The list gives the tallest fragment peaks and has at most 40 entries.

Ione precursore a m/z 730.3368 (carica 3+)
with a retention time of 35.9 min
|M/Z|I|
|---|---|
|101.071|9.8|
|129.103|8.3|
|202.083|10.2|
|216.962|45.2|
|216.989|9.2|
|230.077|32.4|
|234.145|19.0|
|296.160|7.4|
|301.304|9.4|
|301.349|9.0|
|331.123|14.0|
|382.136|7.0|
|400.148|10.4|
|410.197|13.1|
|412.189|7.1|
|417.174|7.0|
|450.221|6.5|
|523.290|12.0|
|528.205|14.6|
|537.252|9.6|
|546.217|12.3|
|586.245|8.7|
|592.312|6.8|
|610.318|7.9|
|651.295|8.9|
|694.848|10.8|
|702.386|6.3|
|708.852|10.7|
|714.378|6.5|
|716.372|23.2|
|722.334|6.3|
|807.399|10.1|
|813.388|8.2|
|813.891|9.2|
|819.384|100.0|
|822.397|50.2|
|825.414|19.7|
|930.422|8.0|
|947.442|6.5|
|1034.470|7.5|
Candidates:
  NDTSQPPTLNSSQPANSTDSK (0.99)
Molecular formula: C87H141N27O39
Calculated monoisotopic mass: 2187.9880 Da
Error: +0.3 ppm
Intensity explained: 69%
Cleavages seen: 11 of 20
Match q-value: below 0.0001
From protein: SH3 and multiple ankyrin repeat domains protein 2 (Shank2, Q80Z38)
Protein positions: 1068-1088
Observed mass: 2187.989 Da
Stretches of unproven order: N1-D2, S4-Q5, P6-S11, T18-D19, S20-K21
Annotated peaks: 234.145 (y2), 450.221 (y4), 537.252 (y5), 651.295 (y6), 722.334 (y7), 819.384 (y8), 410.197 (y8^2), 947.442 (y9), 1034.470 (y10), 822.397 (y16^2), 230.077 (b2), 331.123 (b3), 546.217 (b5), 129.103 (y1-H2O), 930.422 (y9-NH3), 813.388 (y16-H2O^2), 813.891 (y16-NH3^2), 400.148 (b4-H2O), 528.205 (b5-H2O), 202.083 (a2), 296.160 (internal-PPT), 417.174 (internal-NSSQ), 523.290 (internal-PPTLN), 586.245 (internal-PANSTD), 610.318 (internal-PPTLNS), 101.071 (immonium Q)

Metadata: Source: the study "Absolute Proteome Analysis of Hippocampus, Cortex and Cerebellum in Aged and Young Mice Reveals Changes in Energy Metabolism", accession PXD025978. Source species: Mus musculus. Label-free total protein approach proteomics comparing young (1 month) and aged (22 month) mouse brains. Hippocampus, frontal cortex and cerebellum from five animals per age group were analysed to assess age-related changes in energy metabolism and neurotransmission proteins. The enzyme used for digestion was trypsin. Instrument: Q Exactive HF, HCD.